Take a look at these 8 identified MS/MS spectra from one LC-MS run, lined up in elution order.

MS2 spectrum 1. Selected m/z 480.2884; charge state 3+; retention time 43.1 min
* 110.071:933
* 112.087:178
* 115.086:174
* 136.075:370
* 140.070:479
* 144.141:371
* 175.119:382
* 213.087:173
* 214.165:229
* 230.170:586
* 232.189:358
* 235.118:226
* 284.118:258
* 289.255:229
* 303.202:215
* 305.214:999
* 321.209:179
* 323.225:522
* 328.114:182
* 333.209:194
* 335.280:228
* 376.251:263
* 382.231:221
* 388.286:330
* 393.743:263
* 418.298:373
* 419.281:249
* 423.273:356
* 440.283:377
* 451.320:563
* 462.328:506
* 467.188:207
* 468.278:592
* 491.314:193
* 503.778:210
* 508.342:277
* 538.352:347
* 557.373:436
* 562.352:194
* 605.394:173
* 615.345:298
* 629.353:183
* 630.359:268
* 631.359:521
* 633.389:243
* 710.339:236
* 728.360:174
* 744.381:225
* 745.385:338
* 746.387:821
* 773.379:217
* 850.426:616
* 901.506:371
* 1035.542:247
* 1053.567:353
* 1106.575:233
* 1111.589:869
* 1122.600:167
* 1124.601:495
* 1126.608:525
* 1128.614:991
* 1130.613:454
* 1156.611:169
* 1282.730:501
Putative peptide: [TMTpro]-LRPDDSK[TMTpro] [90%]
Monoisotopic mass: 1437.8437 Da | Share of listed intensity explained: 15% | Bonds covered: 4 of 6
Peak annotations:
* 110.071:933 ?
* 112.087:178 R-17 immonium
* 115.086:174 ?
* 136.075:370 ?
* 140.070:479 ?
* 144.141:371 ?
* 175.119:382 ?
* 213.087:173 ?
* 214.165:229 ?
* 230.170:586 ?
* 232.189:358 ?
* 235.118:226 ?
* 284.118:258 ?
* 289.255:229 ?
* 303.202:215 ?
* 305.214:999 cleaved tag
* 321.209:179 ?
* 323.225:522 ?
* 328.114:182 ?
* 333.209:194 ?
* 335.280:228 ?
* 376.251:263 ?
* 382.231:221 ?
* 388.286:330 ?
* 393.743:263 b4^2
* 418.298:373 b1
* 419.281:249 ?
* 423.273:356 ?
* 440.283:377 ?
* 451.320:563 y1
* 462.328:506 ?
* 467.188:207 ?
* 468.278:592 ?
* 491.314:193 ?
* 503.778:210 ?
* 508.342:277 ?
* 538.352:347 y2
* 557.373:436 b2-17
* 562.352:194 ?
* 605.394:173 ?
* 615.345:298 ?
* 629.353:183 ?
* 630.359:268 ?
* 631.359:521 ?
* 633.389:243 ?
* 710.339:236 ?
* 728.360:174 ?
* 744.381:225 ?
* 745.385:338 ?
* 746.387:821 ?
* 773.379:217 ?
* 850.426:616 ?
* 901.506:371 b5
* 1035.542:247 ?
* 1053.567:353 ?
* 1106.575:233 ?
* 1111.589:869 ?
* 1122.600:167 ?
* 1124.601:495 ?
* 1126.608:525 ?
* 1128.614:991 ?
* 1130.613:454 ?
* 1156.611:169 ?
* 1282.730:501 ?

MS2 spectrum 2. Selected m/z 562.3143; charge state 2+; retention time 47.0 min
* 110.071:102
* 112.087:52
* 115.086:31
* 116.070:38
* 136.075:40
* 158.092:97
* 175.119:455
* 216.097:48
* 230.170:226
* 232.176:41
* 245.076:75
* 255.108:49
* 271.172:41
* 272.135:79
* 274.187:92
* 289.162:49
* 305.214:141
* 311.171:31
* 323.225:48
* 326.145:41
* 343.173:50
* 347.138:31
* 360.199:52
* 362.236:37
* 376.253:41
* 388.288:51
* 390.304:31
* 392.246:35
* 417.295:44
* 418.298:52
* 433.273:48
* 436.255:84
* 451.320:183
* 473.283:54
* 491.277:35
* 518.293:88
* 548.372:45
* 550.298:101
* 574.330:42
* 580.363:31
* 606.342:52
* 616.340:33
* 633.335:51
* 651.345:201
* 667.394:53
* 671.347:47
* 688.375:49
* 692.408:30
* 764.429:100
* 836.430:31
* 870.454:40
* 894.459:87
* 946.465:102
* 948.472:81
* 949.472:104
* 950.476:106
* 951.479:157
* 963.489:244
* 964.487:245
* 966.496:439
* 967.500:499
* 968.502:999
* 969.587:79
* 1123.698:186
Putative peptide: [TMTpro]-MNTLANR [99%]
Monoisotopic mass: 1122.6140 Da | Share of listed intensity explained: 25% | Bonds covered: 6 of 6
Peak annotations:
* 110.071:102 ?
* 112.087:52 R-17 immonium
* 115.086:31 ?
* 116.070:38 ?
* 136.075:40 ?
* 158.092:97 y1-17
* 175.119:455 y1
* 216.097:48 ?
* 230.170:226 ?
* 232.176:41 ?
* 245.076:75 ?
* 255.108:49 ?
* 271.172:41 ?
* 272.135:79 y2-17
* 274.187:92 ?
* 289.162:49 y2
* 305.214:141 cleaved tag
* 311.171:31 ?
* 323.225:48 ?
* 326.145:41 ?
* 343.173:50 y3-17
* 347.138:31 ?
* 360.199:52 y3
* 362.236:37 ?
* 376.253:41 ?
* 388.288:51 ?
* 390.304:31 ?
* 392.246:35 ?
* 417.295:44 ?
* 418.298:52 ?
* 433.273:48 ?
* 436.255:84 b1
* 451.320:183 ?
* 473.283:54 y4
* 491.277:35 ?
* 518.293:88 ?
* 548.372:45 ?
* 550.298:101 b2
* 574.330:42 y5
* 580.363:31 ?
* 606.342:52 ?
* 616.340:33 ?
* 633.335:51 b3-18
* 651.345:201 b3
* 667.394:53 ?
* 671.347:47 y6-17
* 688.375:49 y6
* 692.408:30 ?
* 764.429:100 b4
* 836.430:31 ?
* 870.454:40 ?
* 894.459:87 ?
* 946.465:102 ?
* 948.472:81 ?
* 949.472:104 ?
* 950.476:106 ?
* 951.479:157 ?
* 963.489:244 ?
* 964.487:245 ?
* 966.496:439 ?
* 967.500:499 ?
* 968.502:999 ?
* 969.587:79 ?
* 1123.698:186 ?

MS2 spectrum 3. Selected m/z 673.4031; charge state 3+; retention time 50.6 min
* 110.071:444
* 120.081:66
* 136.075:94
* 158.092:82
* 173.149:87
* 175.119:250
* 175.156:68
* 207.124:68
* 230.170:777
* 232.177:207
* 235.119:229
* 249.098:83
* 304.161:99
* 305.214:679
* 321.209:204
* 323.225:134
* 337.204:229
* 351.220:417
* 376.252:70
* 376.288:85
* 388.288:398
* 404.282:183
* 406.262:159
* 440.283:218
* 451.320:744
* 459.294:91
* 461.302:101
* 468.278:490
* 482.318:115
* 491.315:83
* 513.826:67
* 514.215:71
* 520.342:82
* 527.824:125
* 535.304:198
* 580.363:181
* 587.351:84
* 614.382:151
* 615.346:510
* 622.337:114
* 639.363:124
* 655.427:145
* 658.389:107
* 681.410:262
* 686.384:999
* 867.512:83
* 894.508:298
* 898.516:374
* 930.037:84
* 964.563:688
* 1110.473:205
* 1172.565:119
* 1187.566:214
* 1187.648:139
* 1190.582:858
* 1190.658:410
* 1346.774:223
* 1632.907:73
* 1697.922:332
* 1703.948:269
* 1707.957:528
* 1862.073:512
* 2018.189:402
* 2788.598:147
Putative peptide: [TMTpro]-TESK[TMTpro]PSVTEK[TMTpro] [99%]
Monoisotopic mass: 2017.1877 Da | Share of listed intensity explained: 23% | Bonds covered: 8 of 9
Peak annotations:
* 110.071:444 ?
* 120.081:66 ?
* 136.075:94 ?
* 158.092:82 ?
* 173.149:87 ?
* 175.119:250 ?
* 175.156:68 ?
* 207.124:68 ?
* 230.170:777 ?
* 232.177:207 ?
* 235.119:229 ?
* 249.098:83 ?
* 304.161:99 ?
* 305.214:679 cleaved tag
* 321.209:204 ?
* 323.225:134 ?
* 337.204:229 ?
* 351.220:417 ?
* 376.252:70 ?
* 376.288:85 ?
* 388.288:398 ?
* 404.282:183 ?
* 406.262:159 b1
* 440.283:218 ?
* 451.320:744 y1
* 459.294:91 ?
* 461.302:101 ?
* 468.278:490 ?
* 482.318:115 ?
* 491.315:83 ?
* 513.826:67 ?
* 514.215:71 ?
* 520.342:82 ?
* 527.824:125 b4^2
* 535.304:198 b2
* 580.363:181 y2
* 587.351:84 ?
* 614.382:151 ?
* 615.346:510 ?
* 622.337:114 b3
* 639.363:124 ?
* 655.427:145 ?
* 658.389:107 ?
* 681.410:262 y3
* 686.384:999 ?
* 867.512:83 y5
* 894.508:298 ?
* 898.516:374 ?
* 930.037:84 ?
* 964.563:688 y6
* 1110.473:205 ?
* 1172.565:119 ?
* 1187.566:214 ?
* 1187.648:139 ?
* 1190.582:858 ?
* 1190.658:410 ?
* 1346.774:223 ?
* 1632.907:73 ?
* 1697.922:332 ?
* 1703.948:269 ?
* 1707.957:528 ?
* 1862.073:512 ?
* 2018.189:402 parent
* 2788.598:147 ?

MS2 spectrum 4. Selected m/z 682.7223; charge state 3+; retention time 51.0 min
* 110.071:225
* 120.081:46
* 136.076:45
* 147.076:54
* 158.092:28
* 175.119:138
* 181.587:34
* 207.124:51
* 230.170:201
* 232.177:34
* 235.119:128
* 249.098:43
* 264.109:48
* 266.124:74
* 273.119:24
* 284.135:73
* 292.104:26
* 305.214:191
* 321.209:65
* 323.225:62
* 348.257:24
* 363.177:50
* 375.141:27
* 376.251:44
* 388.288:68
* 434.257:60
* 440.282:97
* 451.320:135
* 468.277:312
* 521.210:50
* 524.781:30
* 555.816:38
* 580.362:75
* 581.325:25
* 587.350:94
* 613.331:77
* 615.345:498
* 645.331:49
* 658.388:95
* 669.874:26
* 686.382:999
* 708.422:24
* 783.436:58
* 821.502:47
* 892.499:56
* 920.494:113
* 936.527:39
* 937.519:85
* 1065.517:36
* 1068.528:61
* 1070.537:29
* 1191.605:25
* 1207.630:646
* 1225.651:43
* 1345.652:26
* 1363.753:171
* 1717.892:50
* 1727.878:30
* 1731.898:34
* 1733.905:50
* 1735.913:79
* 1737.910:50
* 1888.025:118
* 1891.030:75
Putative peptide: [TMTpro]-EK[TMTpro]EDDLQEK[TMTpro] [99%]
Monoisotopic mass: 2045.1462 Da | Share of listed intensity explained: 22% | Bonds covered: 6 of 8
Peak annotations:
* 110.071:225 ?
* 120.081:46 ?
* 136.076:45 ?
* 147.076:54 ?
* 158.092:28 ?
* 175.119:138 ?
* 181.587:34 ?
* 207.124:51 ?
* 230.170:201 ?
* 232.177:34 ?
* 235.119:128 ?
* 249.098:43 ?
* 264.109:48 ?
* 266.124:74 ?
* 273.119:24 ?
* 284.135:73 ?
* 292.104:26 ?
* 305.214:191 cleaved tag
* 321.209:65 ?
* 323.225:62 ?
* 348.257:24 ?
* 363.177:50 ?
* 375.141:27 ?
* 376.251:44 ?
* 388.288:68 ?
* 434.257:60 b1
* 440.282:97 ?
* 451.320:135 y1
* 468.277:312 ?
* 521.210:50 ?
* 524.781:30 ?
* 555.816:38 b4^2
* 580.362:75 y2
* 581.325:25 ?
* 587.350:94 ?
* 613.331:77 b5^2
* 615.345:498 ?
* 645.331:49 ?
* 658.388:95 ?
* 669.874:26 b6^2
* 686.382:999 ?
* 708.422:24 y3
* 783.436:58 ?
* 821.502:47 y4
* 892.499:56 ?
* 920.494:113 ?
* 936.527:39 y5
* 937.519:85 ?
* 1065.517:36 ?
* 1068.528:61 ?
* 1070.537:29 ?
* 1191.605:25 ?
* 1207.630:646 b5-18
* 1225.651:43 b5
* 1345.652:26 ?
* 1363.753:171 ?
* 1717.892:50 ?
* 1727.878:30 ?
* 1731.898:34 ?
* 1733.905:50 ?
* 1735.913:79 ?
* 1737.910:50 ?
* 1888.025:118 ?
* 1891.030:75 ?

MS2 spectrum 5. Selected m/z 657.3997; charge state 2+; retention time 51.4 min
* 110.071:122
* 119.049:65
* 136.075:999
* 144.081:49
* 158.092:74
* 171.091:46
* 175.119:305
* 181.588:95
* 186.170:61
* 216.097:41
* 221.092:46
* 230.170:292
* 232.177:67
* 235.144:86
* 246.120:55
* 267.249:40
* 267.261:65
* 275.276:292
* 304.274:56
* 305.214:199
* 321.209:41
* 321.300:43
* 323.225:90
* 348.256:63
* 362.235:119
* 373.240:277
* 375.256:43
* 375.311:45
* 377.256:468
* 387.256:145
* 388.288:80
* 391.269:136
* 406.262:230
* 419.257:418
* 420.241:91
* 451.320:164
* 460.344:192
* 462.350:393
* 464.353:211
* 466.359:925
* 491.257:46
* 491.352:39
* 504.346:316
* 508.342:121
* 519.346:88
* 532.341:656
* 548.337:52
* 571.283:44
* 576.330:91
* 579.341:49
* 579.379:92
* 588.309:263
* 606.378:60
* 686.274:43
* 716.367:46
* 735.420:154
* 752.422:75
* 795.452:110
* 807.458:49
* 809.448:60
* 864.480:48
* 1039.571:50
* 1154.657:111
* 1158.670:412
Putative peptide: [TMTpro]-TLSEAGK[TMTpro] [90%]
Monoisotopic mass: 1312.7848 Da | Share of listed intensity explained: 12% | Bonds covered: 6 of 6
Peak annotations:
* 110.071:122 ?
* 119.049:65 ?
* 136.075:999 ?
* 144.081:49 ?
* 158.092:74 ?
* 171.091:46 ?
* 175.119:305 ?
* 181.588:95 ?
* 186.170:61 ?
* 216.097:41 ?
* 221.092:46 ?
* 230.170:292 ?
* 232.177:67 ?
* 235.144:86 ?
* 246.120:55 ?
* 267.249:40 ?
* 267.261:65 ?
* 275.276:292 ?
* 304.274:56 ?
* 305.214:199 cleaved tag
* 321.209:41 ?
* 321.300:43 ?
* 323.225:90 ?
* 348.256:63 ?
* 362.235:119 ?
* 373.240:277 ?
* 375.256:43 ?
* 375.311:45 ?
* 377.256:468 ?
* 387.256:145 ?
* 388.288:80 ?
* 391.269:136 ?
* 406.262:230 b1
* 419.257:418 ?
* 420.241:91 ?
* 451.320:164 y1
* 460.344:192 ?
* 462.350:393 ?
* 464.353:211 ?
* 466.359:925 ?
* 491.257:46 ?
* 491.352:39 a2
* 504.346:316 ?
* 508.342:121 y2
* 519.346:88 b2
* 532.341:656 ?
* 548.337:52 ?
* 571.283:44 ?
* 576.330:91 ?
* 579.341:49 ?
* 579.379:92 y3
* 588.309:263 ?
* 606.378:60 b3
* 686.274:43 ?
* 716.367:46 ?
* 735.420:154 b4
* 752.422:75 ?
* 795.452:110 y5
* 807.458:49 ?
* 809.448:60 ?
* 864.480:48 ?
* 1039.571:50 ?
* 1154.657:111 ?
* 1158.670:412 ?

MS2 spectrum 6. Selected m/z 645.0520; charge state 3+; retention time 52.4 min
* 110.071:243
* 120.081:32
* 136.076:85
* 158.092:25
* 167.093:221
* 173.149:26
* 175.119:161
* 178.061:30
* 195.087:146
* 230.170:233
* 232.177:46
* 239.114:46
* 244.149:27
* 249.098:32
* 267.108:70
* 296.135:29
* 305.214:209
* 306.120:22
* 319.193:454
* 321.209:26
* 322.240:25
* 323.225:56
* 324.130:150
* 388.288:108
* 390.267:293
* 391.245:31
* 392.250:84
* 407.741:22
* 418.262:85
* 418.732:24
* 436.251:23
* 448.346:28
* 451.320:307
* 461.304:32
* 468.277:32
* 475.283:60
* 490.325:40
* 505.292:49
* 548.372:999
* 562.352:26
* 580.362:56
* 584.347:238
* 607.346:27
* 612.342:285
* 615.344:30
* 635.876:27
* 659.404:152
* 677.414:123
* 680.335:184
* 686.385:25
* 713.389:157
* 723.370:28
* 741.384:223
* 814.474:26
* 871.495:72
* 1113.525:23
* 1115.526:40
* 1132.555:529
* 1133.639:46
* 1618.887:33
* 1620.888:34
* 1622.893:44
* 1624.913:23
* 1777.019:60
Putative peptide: [TMTpro]-K[TMTpro]LEATSDEK[TMTpro] [90%]
Monoisotopic mass: 1932.1349 Da | Share of listed intensity explained: 9% | Bonds covered: 3 of 8
Peak annotations:
* 110.071:243 ?
* 120.081:32 ?
* 136.076:85 ?
* 158.092:25 ?
* 167.093:221 ?
* 173.149:26 ?
* 175.119:161 ?
* 178.061:30 ?
* 195.087:146 ?
* 230.170:233 ?
* 232.177:46 ?
* 239.114:46 ?
* 244.149:27 ?
* 249.098:32 ?
* 267.108:70 ?
* 296.135:29 ?
* 305.214:209 cleaved tag
* 306.120:22 ?
* 319.193:454 ?
* 321.209:26 ?
* 322.240:25 ?
* 323.225:56 ?
* 324.130:150 ?
* 388.288:108 ?
* 390.267:293 ?
* 391.245:31 ?
* 392.250:84 ?
* 407.741:22 ?
* 418.262:85 ?
* 418.732:24 ?
* 436.251:23 ?
* 448.346:28 ?
* 451.320:307 y1
* 461.304:32 ?
* 468.277:32 ?
* 475.283:60 ?
* 490.325:40 b3^2
* 505.292:49 ?
* 548.372:999 ?
* 562.352:26 y2-18
* 580.362:56 y2
* 584.347:238 ?
* 607.346:27 ?
* 612.342:285 ?
* 615.344:30 ?
* 635.876:27 ?
* 659.404:152 ?
* 677.414:123 ?
* 680.335:184 ?
* 686.385:25 ?
* 713.389:157 ?
* 723.370:28 ?
* 741.384:223 ?
* 814.474:26 ?
* 871.495:72 ?
* 1113.525:23 ?
* 1115.526:40 ?
* 1132.555:529 ?
* 1133.639:46 ?
* 1618.887:33 ?
* 1620.888:34 ?
* 1622.893:44 ?
* 1624.913:23 ?
* 1777.019:60 ?

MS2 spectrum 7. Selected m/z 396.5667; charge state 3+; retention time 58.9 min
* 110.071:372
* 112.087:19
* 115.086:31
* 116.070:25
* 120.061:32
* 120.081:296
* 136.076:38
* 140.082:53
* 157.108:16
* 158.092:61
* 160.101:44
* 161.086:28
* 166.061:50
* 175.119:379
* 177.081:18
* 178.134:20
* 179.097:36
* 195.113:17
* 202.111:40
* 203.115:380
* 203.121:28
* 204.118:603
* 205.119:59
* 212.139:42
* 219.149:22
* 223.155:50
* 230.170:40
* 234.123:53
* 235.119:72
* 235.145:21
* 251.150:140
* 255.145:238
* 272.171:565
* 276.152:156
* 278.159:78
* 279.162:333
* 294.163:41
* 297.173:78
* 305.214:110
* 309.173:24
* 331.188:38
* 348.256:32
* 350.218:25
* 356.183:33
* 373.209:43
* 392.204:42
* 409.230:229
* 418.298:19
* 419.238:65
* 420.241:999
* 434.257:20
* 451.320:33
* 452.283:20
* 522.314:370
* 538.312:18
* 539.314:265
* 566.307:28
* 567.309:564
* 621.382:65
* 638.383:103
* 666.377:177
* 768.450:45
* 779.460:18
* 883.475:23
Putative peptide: [TMTpro]-DFVLHPR [99%]
Monoisotopic mass: 1186.6783 Da | Share of listed intensity explained: 66% | Bonds covered: 6 of 6
Peak annotations:
* 110.071:372 H immonium
* 112.087:19 R-17 immonium
* 115.086:31 ?
* 116.070:25 ?
* 120.061:32 ?
* 120.081:296 F immonium
* 136.076:38 ?
* 140.082:53 ?
* 157.108:16 y1-18
* 158.092:61 y1-17
* 160.101:44 ?
* 161.086:28 ?
* 166.061:50 ?
* 175.119:379 y1
* 177.081:18 ?
* 178.134:20 ?
* 179.097:36 ?
* 195.113:17 ?
* 202.111:40 ?
* 203.115:380 ?
* 203.121:28 ?
* 204.118:603 ?
* 205.119:59 y3^2
* 212.139:42 ?
* 219.149:22 ?
* 223.155:50 int. LH-28
* 230.170:40 ?
* 234.123:53 ?
* 235.119:72 int. HP
* 235.145:21 ?
* 251.150:140 int. LH
* 255.145:238 y2-17
* 272.171:565 y2
* 276.152:156 ?
* 278.159:78 ?
* 279.162:333 ?
* 294.163:41 ?
* 297.173:78 ?
* 305.214:110 cleaved tag
* 309.173:24 ?
* 331.188:38 ?
* 348.256:32 ?
* 350.218:25 int. VLH
* 356.183:33 ?
* 373.209:43 ?
* 392.204:42 y3-17
* 409.230:229 y3
* 418.298:19 ?
* 419.238:65 ?
* 420.241:999 b1
* 434.257:20 ?
* 451.320:33 ?
* 452.283:20 ?
* 522.314:370 y4
* 538.312:18 ?
* 539.314:265 a2
* 566.307:28 ?
* 567.309:564 b2
* 621.382:65 y5
* 638.383:103 a3
* 666.377:177 b3
* 768.450:45 y6
* 779.460:18 b4
* 883.475:23 ?

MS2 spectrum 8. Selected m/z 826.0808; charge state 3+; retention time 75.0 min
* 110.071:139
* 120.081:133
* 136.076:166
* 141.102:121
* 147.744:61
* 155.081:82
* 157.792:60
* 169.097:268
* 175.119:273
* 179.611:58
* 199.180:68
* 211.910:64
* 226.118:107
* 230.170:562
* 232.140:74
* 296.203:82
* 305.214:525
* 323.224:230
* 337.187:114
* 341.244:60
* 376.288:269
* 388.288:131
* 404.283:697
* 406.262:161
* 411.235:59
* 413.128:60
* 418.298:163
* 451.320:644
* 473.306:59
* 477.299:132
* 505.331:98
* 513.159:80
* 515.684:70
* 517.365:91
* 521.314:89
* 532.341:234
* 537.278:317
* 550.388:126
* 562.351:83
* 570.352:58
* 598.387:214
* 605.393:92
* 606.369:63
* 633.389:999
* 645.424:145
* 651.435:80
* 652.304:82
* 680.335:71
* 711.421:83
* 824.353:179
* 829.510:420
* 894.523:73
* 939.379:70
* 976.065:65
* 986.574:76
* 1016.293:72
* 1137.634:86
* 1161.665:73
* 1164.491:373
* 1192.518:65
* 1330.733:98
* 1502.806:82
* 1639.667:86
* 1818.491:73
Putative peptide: [TMTpro]-VTGAPVPAVSEPQDGDDFQSR [99%]
Monoisotopic mass: 2475.2202 Da | Share of listed intensity explained: 45% | Bonds covered: 11 of 20
Peak annotations:
* 110.071:139 ?
* 120.081:133 F immonium
* 136.076:166 ?
* 141.102:121 ?
* 147.744:61 ?
* 155.081:82 ?
* 157.792:60 ?
* 169.097:268 ?
* 175.119:273 y1
* 179.611:58 ?
* 199.180:68 ?
* 211.910:64 ?
* 226.118:107 int. GAP
* 230.170:562 ?
* 232.140:74 ?
* 296.203:82 ?
* 305.214:525 cleaved tag
* 323.224:230 ?
* 337.187:114 ?
* 341.244:60 ?
* 376.288:269 a1
* 388.288:131 ?
* 404.283:697 b1
* 406.262:161 ?
* 411.235:59 ?
* 413.128:60 ?
* 418.298:163 ?
* 451.320:644 ?
* 473.306:59 ?
* 477.299:132 ?
* 505.331:98 b2
* 513.159:80 ?
* 515.684:70 ?
* 517.365:91 ?
* 521.314:89 ?
* 532.341:234 ?
* 537.278:317 y4
* 550.388:126 ?
* 562.351:83 b3
* 570.352:58 ?
* 598.387:214 ?
* 605.393:92 a4
* 606.369:63 ?
* 633.389:999 b4
* 645.424:145 ?
* 651.435:80 ?
* 652.304:82 y5
* 680.335:71 ?
* 711.421:83 ?
* 824.353:179 y7
* 829.510:420 b6
* 894.523:73 ?
* 939.379:70 y8
* 976.065:65 ?
* 986.574:76 ?
* 1016.293:72 ?
* 1137.634:86 ?
* 1161.665:73 ?
* 1164.491:373 y10
* 1192.518:65 ?
* 1330.733:98 ?
* 1502.806:82 ?
* 1639.667:86 ?
* 1818.491:73 ?

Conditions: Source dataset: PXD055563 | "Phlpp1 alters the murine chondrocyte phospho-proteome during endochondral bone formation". Sample from Mus musculus. Conditions of this sample: material: chondrocytes; extract: total protein (unenriched); fraction: 06. The protease used was trypsin. Instrument for these spectra: Orbitrap Fusion Lumos.